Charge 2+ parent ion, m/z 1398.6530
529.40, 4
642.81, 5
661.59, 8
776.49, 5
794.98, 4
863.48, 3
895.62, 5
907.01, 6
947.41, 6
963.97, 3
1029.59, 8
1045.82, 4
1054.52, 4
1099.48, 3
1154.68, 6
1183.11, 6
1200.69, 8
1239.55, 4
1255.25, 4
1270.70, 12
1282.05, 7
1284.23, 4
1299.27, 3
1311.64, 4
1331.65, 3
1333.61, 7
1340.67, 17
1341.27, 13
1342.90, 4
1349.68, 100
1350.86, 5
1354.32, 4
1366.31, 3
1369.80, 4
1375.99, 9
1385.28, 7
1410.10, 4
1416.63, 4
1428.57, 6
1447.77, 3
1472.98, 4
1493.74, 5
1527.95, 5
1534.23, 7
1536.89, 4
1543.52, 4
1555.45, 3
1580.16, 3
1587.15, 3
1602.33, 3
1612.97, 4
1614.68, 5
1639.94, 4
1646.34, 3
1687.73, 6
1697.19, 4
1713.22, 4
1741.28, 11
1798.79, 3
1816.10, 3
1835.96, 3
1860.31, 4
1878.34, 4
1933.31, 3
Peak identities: 661.59 = y3 +WVK[TMT6plex] | 776.49 = y4 +D | 863.48 = y5 +S | 1200.69 = y8 +SSY | 1639.94 = y12 | 529.40 = b3 +[TMT6plex]-VAE | 1029.59 = b7 | 1270.70 = y9-NH3 | 1798.79 = y14-H3PO4 | 1835.96 = b15-H3PO4 | 1349.68 = parent-H3PO4^2
Assignment: [TMT6plex]-VAELEEEQS[Phospho]QGSSSYSDWVK[TMT6plex]
Conf.: 65%
Not ruled out: [TMT6plex]-VAELEEEQSQGS[Phospho]SSYSDWVK[TMT6plex], probability 25%
Protein match: Microtubule-associated protein 1A (Map1a, Q9QYR6) | Protein positions: 106-125 | Observed mass: 2795.291 Da

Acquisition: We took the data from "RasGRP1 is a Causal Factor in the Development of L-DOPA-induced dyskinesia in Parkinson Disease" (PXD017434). The biological material was derived from Mus musculus. Sample conditions: material: striatum; treatment: L-DOPA; extract: phosphopeptide enrichment (Fe-NTA). Proteolysis: trypsin. MS2 spectra: CID, acquired on Orbitrap Fusion. Fragment m/z values are accurate only to about 0.5.